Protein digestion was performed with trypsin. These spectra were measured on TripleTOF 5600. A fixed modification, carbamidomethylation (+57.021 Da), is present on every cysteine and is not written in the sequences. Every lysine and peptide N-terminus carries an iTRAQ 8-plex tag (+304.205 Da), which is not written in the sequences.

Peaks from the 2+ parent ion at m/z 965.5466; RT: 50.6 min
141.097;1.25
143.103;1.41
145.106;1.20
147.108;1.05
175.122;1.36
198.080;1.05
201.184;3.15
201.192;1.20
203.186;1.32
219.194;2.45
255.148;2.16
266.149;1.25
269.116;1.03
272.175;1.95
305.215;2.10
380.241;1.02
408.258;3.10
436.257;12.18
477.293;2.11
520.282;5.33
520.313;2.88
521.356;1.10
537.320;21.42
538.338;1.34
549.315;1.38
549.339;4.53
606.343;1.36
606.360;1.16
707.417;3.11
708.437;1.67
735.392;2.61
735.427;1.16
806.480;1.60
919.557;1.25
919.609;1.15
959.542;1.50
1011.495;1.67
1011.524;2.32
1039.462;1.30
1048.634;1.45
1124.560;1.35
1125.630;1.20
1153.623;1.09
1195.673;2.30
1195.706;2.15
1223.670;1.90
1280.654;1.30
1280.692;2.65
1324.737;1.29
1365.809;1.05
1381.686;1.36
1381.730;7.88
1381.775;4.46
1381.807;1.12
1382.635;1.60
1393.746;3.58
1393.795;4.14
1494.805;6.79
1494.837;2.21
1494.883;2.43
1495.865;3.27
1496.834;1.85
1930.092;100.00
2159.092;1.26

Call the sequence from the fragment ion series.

Precursor (2+) at m/z 965.5466: neutral mass 1929.079 Da.

y series, read from the C-terminus, beginning at water plus a proton (19.018):
y1 175.122: +156.104 = R
y2 272.175: +97.053 = P
y(n) 537.320: +265.145 = a gap, left open
y(n) 707.417: +170.097 = maybe A + V, or G + L/I; order not shown
y(n) 806.480: +99.063 = V
y(n) 919.557: +113.077 = L/I
y(n) 1195.673: +276.116 = maybe E + F; order not shown
y(n) 1381.730: +186.057 = maybe A + D, or E + G; order not shown
End of the y ladder to MH+: 548.36 = a gap, left open

b series from the N-terminal end, starting value H+ (1.007):
b1 436.257: +435.250 = M with the terminal +304.21
b2 549.339: +113.082 = L/I
b3 606.360: +57.021 = G
b4 735.392: +129.032 = E
b(n) 1223.670: +488.278 = a gap, left open
b(n) 1280.692: +57.022 = G

Given the precursor mass, the b ion at 1280.692 and the y ion at 537.320 break bonds that are 113.08 apart: L/I

So far the sequence reads MLGE[276.116]LVGL[265.145]PR, with masses in place of the unread parts. I and L are not distinguished.

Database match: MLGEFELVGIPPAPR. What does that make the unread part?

FE weighs 276.111, for the gap of 276.116.
PPA weighs 265.143, for the gap of 265.145.
Calculated mass 1929.070 Da; observed 1929.079 Da.

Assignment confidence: 0.99
Assigned peaks: y1 = 175.12 | y2-NH3 = 255.15 | internal PPA = 266.15 | y2 = 272.18 | cleaved tag = 305.22 | a1 = 408.26 | b1 = 436.26 | y5-NH3 = 520.28 | y5 = 537.32 | b2 = 549.34 | b3 = 606.36 | y7 = 707.42 | b4 = 735.39 | y8 = 806.48 | y9 = 919.56 | b6 = 1011.52 | y10 = 1048.63 | y11 = 1195.67 | b8 = 1223.67 | b9 = 1280.69 | y12 = 1324.74 | y13 = 1381.73 | b10 = 1393.75 | y14 = 1494.84 | parent = 1930.09